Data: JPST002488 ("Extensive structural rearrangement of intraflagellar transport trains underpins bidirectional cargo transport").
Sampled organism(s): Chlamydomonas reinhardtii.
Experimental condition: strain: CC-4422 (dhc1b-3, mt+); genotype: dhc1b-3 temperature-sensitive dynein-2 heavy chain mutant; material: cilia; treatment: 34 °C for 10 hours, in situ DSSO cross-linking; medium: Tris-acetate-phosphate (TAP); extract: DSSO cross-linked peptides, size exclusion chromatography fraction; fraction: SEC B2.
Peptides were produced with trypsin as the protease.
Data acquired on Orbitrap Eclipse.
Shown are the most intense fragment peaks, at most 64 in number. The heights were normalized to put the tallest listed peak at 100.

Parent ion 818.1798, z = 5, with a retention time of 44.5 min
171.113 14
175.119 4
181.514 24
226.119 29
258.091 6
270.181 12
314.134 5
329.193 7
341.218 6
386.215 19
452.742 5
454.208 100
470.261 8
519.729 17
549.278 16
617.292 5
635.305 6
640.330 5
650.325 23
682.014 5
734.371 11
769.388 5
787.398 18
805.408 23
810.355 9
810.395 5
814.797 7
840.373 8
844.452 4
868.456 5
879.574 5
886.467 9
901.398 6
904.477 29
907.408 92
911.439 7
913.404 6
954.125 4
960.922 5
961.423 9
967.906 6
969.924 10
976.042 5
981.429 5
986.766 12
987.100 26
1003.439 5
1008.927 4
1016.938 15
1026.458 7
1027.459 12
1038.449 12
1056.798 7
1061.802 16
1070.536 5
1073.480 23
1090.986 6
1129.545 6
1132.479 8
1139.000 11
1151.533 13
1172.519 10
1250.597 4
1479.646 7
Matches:
#1 AVVAESTFVPQPDTTAEYELNGGC[+57.0215]HYVIMPC[+57.0215]TYGPGR: 0.99
Monoisotopic mass: 4085.8598 Da
Bond coverage: 21 of 36
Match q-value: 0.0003
Neutral mass: 4085.863 Da
Peaks accounted for:
171.113 14 b2
175.119 4 y1
181.514 24 n/a
226.119 29 int(PQ)
258.091 6 int(PC[+57.0215])
270.181 12 b3
314.134 5 int(PDT)
329.193 7 y3
341.218 6 b4
386.215 19 y4
452.742 5 n/a
454.208 100 y8++
470.261 8 b5
519.729 17 y9++
549.278 16 y5
617.292 5 y11-NH3++
635.305 6 n/a
640.330 5 b7-H2O
650.325 23 y6
682.014 5 n/a
734.371 11 n/a
769.388 5 n/a
787.398 18 b8-H2O
805.408 23 b8
810.355 9 y7
810.395 5 n/a
814.797 7 n/a
840.373 8 n/a
844.452 4 n/a
868.456 5 n/a
879.574 5 n/a
886.467 9 b9-H2O
901.398 6 n/a
904.477 29 b9
907.408 92 y8
911.439 7 n/a
913.404 6 n/a
954.125 4 n/a
960.922 5 y17-H2O++
961.423 9 y17-H2O++ isotope
967.906 6 n/a
969.924 10 y17++
976.042 5 n/a
981.429 5 n/a
986.766 12 y26+++
987.100 26 y26+++ isotope
1003.439 5 n/a
1008.927 4 n/a
1016.938 15 n/a
1026.458 7 y18++
1027.459 12 n/a
1038.449 12 y9
1056.798 7 n/a
1061.802 16 y28+++
1070.536 5 n/a
1073.480 23 n/a
1090.986 6 y19++
1129.545 6 n/a
1132.479 8 n/a
1139.000 11 n/a
1151.533 13 y10
1172.519 10 y20++
1250.597 4 y11
1479.646 7 y26++